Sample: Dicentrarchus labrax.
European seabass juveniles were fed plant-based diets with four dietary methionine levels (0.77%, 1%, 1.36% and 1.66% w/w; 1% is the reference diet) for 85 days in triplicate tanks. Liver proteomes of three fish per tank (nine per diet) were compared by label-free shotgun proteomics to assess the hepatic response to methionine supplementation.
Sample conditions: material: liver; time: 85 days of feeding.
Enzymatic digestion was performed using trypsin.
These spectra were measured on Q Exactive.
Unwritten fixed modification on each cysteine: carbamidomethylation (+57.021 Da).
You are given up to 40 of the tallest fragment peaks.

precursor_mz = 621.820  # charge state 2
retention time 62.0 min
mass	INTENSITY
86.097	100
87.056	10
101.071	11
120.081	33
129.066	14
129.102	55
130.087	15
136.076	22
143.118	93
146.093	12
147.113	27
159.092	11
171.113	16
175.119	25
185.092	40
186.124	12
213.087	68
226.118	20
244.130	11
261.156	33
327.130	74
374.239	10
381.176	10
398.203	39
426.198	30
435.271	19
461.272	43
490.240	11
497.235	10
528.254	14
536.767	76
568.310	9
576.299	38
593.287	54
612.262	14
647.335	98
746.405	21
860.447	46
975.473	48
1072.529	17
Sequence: GLPDNVADSLNK
Match probability: 0.99
Lower-ranked matches: nothing close
Mods: none
Elemental formula: C52H87N15O20
Explained intensity: 77%
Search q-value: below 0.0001
Source protein: UTP--glucose-1-phosphate uridylyltransferase (ugp2b, A0A8C4FEI9)
Position in protein: 81-92
Organism: Dicentrarchus labrax
Measured neutral mass: 1241.625 Da
Stretches of unproven order: G1-L2
Fragment ions: L/I immonium at 86.10; N immonium at 87.06; y1-18 at 129.10; y1-17 at 130.09; a2 at 143.12; y1 at 147.11; b2 at 171.11; internal PD-28 at 185.09; internal PD at 213.09; y2-17 at 244.13; y2 at 261.16; internal PDN at 327.13; y3 at 374.24; internal PDNV at 426.20; y4 at 461.27; b5 at 497.24; y10-17^2 at 528.25; y10^2 at 536.77; y5 at 576.30; internal PDNVAD at 612.26; y6 at 647.34; y7 at 746.41; y8 at 860.45; y9 at 975.47; y10 at 1072.53